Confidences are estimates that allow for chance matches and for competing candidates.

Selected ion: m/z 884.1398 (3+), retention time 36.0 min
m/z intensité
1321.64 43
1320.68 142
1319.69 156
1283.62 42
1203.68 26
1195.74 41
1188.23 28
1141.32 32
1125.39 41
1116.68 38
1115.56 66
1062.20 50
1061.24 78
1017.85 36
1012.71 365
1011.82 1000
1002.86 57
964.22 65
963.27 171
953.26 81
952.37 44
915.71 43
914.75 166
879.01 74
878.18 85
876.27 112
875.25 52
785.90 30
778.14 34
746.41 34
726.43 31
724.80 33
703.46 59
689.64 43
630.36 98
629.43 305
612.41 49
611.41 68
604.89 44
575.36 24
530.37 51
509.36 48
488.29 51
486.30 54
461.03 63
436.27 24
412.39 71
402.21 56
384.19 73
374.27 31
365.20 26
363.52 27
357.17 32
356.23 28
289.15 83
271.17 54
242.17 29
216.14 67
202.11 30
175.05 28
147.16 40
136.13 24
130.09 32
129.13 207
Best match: SNSLKVPPPPVSKPSFSQHSLASMK - high, 99%
Modified residues: none
Calculated mass: 2649.3949 Da
Mass error: +1.0 ppm
Share of listed intensity explained: 60%
Bonds covered: 13 of 24
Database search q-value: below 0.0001
Protein match: Rho GTPase-activating protein 21 (Arhgap21, Q6DFV3)
Residues: 617-641
Neutral mass: 2649.398 Da
Peak assignments: 1011.82 = y19++; 629.43 = b6; 129.13 = y1-H2O; 963.27 = y18++; 914.75 = y17++; 1319.69 = y12; 1320.68 = y12 iso1; 630.36 = b6 iso1; 878.18 = precursor-H2O+++; 289.15 = b3; 1061.24 = y20++; 384.19 = b4-H2O; 412.39 = b8++; 611.41 = b6-H2O; 402.21 = b4; 271.17 = b3-H2O; 530.37 = b5; 509.36 = b10++; 1125.39 = y21++; 147.16 = y1; 726.43 = b7; 202.11 = b2; 1203.68 = b12; 365.20 = y3; 436.27 = y4

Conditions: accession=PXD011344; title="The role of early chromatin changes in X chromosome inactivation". Sample species: Mus musculus. Sample conditions: strain: TX1072 female embryonic stem cell line or derived clone; material: embryonic stem cell nuclear extract; extract: anti-FLAG immunoprecipitation, on-bead digest. Digestion of the proteins employed trypsin. Instrument: Orbitrap Fusion; fragmentation: HCD. Low-resolution MS/MS; allow 0.5 m/z on fragment masses.